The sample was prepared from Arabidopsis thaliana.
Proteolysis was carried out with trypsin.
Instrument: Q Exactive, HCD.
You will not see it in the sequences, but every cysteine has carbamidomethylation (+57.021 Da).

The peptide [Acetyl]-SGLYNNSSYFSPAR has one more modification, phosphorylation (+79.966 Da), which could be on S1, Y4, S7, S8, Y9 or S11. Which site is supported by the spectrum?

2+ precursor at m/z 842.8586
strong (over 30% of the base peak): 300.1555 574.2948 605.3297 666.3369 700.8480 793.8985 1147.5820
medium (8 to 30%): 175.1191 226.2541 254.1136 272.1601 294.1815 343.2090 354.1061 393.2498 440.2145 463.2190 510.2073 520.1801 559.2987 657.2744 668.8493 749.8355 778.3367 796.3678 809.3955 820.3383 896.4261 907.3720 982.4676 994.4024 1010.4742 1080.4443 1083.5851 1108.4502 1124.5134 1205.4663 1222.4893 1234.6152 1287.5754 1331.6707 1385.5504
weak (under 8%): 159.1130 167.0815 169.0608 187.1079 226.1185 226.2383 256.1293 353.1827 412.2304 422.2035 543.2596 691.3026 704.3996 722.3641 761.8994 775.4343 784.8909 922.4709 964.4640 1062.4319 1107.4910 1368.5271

Looking at y4 at 510.2073 and y5 at 657.2744, the match is with S11, not with Y9. The site that agrees with y4 at 510.2073, y5 at 657.2744 and y6 at 820.3383 is S11 and not S8. The observation of y4 at 510.2073, y5 at 657.2744 and y7 at 907.3720 is consistent with S11 and inconsistent with S7. The modification lies on S11, hence [Acetyl]-SGLYNNSSYFS[Phospho]PAR.

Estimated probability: 99%
Peak annotations: 169.0608 = b2-H2O; 175.1191 = y1; 272.1601 = a3; 300.1555 = b3; 343.2090 = y3; 412.2304 = y4-H3PO4; 463.2190 = b4; 510.2073 = y4; 559.2987 = y5-H3PO4; 657.2744 = y5; 691.3026 = b6; 722.3641 = y6-H3PO4; 778.3367 = b7; 809.3955 = y7-H3PO4; 820.3383 = y6; 896.4261 = y8-H3PO4; 907.3720 = y7; 994.4024 = y8; 1010.4742 = y9-H3PO4; 1108.4502 = y9; 1124.5134 = y10-H3PO4; 1205.4663 = y10-NH3; 1222.4893 = y10; 1287.5754 = y11-H3PO4; 1368.5271 = y11-NH3; 1385.5504 = y11